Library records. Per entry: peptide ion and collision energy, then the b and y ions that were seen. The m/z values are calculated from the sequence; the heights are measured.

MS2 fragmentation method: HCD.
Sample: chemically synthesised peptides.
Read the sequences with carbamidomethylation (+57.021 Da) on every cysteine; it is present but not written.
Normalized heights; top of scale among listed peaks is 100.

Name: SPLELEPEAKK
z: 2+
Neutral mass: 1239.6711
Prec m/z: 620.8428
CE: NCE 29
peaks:
147.113	14 y1
185.092	44 b2
275.208	11 y2
298.176	38 b3
346.245	17 y3
427.219	61 b4
472.258	4 y8++
528.800	24 y9++
540.303	24 b5
572.340	87 y5
577.327	85 y10++
669.345	32 b6
701.383	50 y6
814.467	100 y7
895.441	7 b8
943.509	97 y8
966.478	9 b9
1056.594	64 y9
1094.573	5 b10

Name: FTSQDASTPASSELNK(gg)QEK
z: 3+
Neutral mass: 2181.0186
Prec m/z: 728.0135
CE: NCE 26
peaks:
147.113	18 y1
249.123	40 b2
404.214	9 y3
545.280	9 y8++
579.241	10 b5
588.796	10 y9++
646.352	19 y4
672.841	100 y11++
723.365	30 y12++
760.395	44 y5
766.881	37 y13++
838.358	26 b8
859.913	68 y15++
873.479	41 y6
923.943	24 y16++
967.458	88 y17++
1002.521	15 y7
1017.982	19 y18++
1089.553	36 y8
1176.585	26 y9
1344.675	57 y11

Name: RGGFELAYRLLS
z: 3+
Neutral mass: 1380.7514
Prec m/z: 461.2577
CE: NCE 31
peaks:
106.050	13 y1
219.134	2 y2
271.151	5 b3
274.135	3 b5++
330.677	2 b6++
418.220	34 b4
488.319	8 y4
525.778	39 b9++
547.262	100 b5
582.320	20 b10++
638.862	12 b11++
651.382	53 y5
660.346	30 b6
722.420	54 y6
731.383	5 b7
835.504	11 y7
894.447	1 b8

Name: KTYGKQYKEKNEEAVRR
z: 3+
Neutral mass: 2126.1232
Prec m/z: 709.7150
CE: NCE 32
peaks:
175.119	24 y1
230.150	8 b2
251.166	8 y4++
315.688	8 y5++
393.213	5 b3
437.230	3 y7++
450.235	3 b4
501.278	16 y8++
565.799	5 y9++
578.330	8 b5
627.846	3 b10++
629.847	5 y10++
630.368	8 y5
711.378	27 y11++
775.408	35 y12++
839.455	16 y13++
867.966	57 y14++
869.452	3 b7
873.454	5 y7
949.498	100 y15++
977.013	14 b16++
1000.021	97 y16++
1001.549	3 y8
1126.589	5 b9

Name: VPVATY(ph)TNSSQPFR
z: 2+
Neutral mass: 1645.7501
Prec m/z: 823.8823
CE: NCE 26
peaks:
175.119	11 y1
197.128	46 b2
296.197	29 b3
367.234	25 b4
419.240	42 y3
468.282	6 b5
547.299	9 y4
634.331	7 y5
640.769	4 y10++
676.288	11 y11++
711.311	8 b6
721.363	3 y6
725.822	4 y12++
774.348	100 y13++
835.406	12 y7
926.402	3 b8
936.453	21 y8
1179.483	22 y9
1228.525	8 b11
1280.531	39 y10
1351.568	58 y11
1450.636	14 y12

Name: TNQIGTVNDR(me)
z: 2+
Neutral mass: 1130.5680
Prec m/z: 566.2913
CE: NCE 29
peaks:
189.135	9 y1
216.098	13 b2
344.156	30 b3
418.204	10 y3
457.241	7 b4
458.746	1 y8++
517.273	7 y4
618.321	9 y5
675.342	100 y6
788.426	43 y7
916.485	13 y8

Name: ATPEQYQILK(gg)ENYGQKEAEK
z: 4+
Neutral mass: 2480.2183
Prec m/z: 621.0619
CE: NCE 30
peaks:
147.113	12 y1
173.092	43 b2
276.155	3 y2
347.193	7 y3
395.209	2 y7++
476.235	5 y4
476.740	4 y8++
479.904	5 y11+++
517.599	16 y12+++
533.762	6 y9++
555.293	5 y13+++
597.979	2 y14+++
598.283	18 y10++
604.330	6 y5
652.334	3 y15+++
695.020	3 y16+++
719.352	59 y11++
738.034	3 y17+++
765.383	9 b12++
770.385	100 y18+++
775.894	60 y12++
789.410	13 y7
818.368	2 b7
832.436	27 y13++
896.465	10 y14++
952.473	6 y8
977.997	14 y15++
1042.026	11 y16++
1066.516	7 y9
1106.548	6 y17++
1195.559	6 y10
1437.697	2 y11

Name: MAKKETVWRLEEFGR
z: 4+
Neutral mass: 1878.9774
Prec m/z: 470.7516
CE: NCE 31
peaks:
175.119	12 y1
203.085	5 b2
232.140	6 y2
294.662	2 b5++
345.186	3 b6++
379.209	13 y3
394.720	2 b7++
453.743	7 y7++
458.252	2 b11+++
501.266	1 b12+++
508.251	8 y4
517.276	11 y12+++
546.783	100 y8++
559.974	35 y13+++
583.653	87 y14+++
588.317	4 b5
596.317	34 y9++
637.294	2 y5
646.841	33 y10++
689.365	2 b6
711.362	47 y11++
750.378	5 y6
751.395	2 b12++
775.410	59 y12++

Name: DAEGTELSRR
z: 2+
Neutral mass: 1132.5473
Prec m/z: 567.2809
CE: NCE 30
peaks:
175.119	10 y1
187.071	8 b2
316.114	3 b3
381.217	2 y6++
409.728	30 y7++
474.249	6 y8++
509.767	100 y9++
531.336	4 y4
818.448	3 y7
959.443	7 b9

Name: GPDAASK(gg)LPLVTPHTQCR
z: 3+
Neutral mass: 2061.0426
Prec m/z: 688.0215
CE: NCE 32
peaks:
155.081	18 b2
175.119	7 y1
270.108	43 b3
335.150	3 y2
341.146	19 b4
351.161	17 y5++
399.687	30 y6++
412.183	11 b5
450.211	8 y7++
463.208	5 y3
499.215	3 b6
499.745	2 y8++
556.287	5 y9++
564.256	21 y4
582.325	2 b11++
604.814	29 y10++
661.356	11 y11++
701.315	14 y5
741.353	7 b7
798.368	100 y6
825.941	6 y13++
854.437	13 b8
861.459	5 y14++
896.978	3 y15++
899.415	51 y7
954.491	3 y16++
998.484	25 y8
1064.573	4 b10
1111.568	10 y9
1208.620	63 y10
1321.704	8 y11

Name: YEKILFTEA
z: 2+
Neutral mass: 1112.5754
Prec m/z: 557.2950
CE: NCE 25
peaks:
219.098	57 y2
293.113	66 b2
320.145	59 y3
397.726	3 b6++
421.208	16 b3
448.250	23 b7++
467.214	44 y4
512.771	64 b8++
534.292	46 b4
580.298	9 y5
647.376	76 b5
693.382	6 y6
794.445	89 b6
821.477	90 y7
895.492	100 b7
950.519	24 y8
1024.535	21 b8